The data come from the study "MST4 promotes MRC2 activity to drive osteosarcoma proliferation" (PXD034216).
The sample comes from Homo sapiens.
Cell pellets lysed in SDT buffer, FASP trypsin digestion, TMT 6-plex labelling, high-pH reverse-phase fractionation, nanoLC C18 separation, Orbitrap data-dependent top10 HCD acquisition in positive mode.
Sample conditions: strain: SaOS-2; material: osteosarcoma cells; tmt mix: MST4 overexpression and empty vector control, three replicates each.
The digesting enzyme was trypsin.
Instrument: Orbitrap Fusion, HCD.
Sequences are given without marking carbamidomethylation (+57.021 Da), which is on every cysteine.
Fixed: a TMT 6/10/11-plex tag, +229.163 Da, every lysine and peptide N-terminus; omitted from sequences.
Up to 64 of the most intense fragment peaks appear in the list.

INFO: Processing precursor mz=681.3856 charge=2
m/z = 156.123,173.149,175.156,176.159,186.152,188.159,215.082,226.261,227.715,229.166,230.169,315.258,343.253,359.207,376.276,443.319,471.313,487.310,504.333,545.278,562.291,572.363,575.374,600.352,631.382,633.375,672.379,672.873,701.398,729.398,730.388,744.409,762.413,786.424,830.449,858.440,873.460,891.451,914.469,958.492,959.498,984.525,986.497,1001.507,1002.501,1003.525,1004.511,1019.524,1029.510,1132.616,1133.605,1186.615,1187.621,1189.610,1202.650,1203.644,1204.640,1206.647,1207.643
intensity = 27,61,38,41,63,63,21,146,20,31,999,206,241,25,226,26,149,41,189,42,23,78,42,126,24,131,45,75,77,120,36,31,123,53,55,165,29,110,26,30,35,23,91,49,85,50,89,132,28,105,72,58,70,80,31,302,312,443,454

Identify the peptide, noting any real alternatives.
LQEEEQK 99%

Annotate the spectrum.
230.17 [intact tag] | 315.26 [a1] | 343.25 [b1] | 376.28 [y1] | 443.32 [a2] | 471.31 [b2] | 487.31 [y2-17] | 504.33 [y2] | 572.36 [a3] | 600.35 [b3] | 633.38 [y3] | 672.38 [precursor-18(2+)] | 672.87 [precursor-17(2+)] | 701.40 [a4] | 729.40 [b4] | 744.41 [y4-18] | 762.41 [y4] | 830.45 [a5] | 858.44 [b5] | 873.46 [y5-18] | 891.45 [y5] | 986.50 [b6] | 1001.51 [y6-18] | 1002.50 [y6-17] | 1019.52 [y6]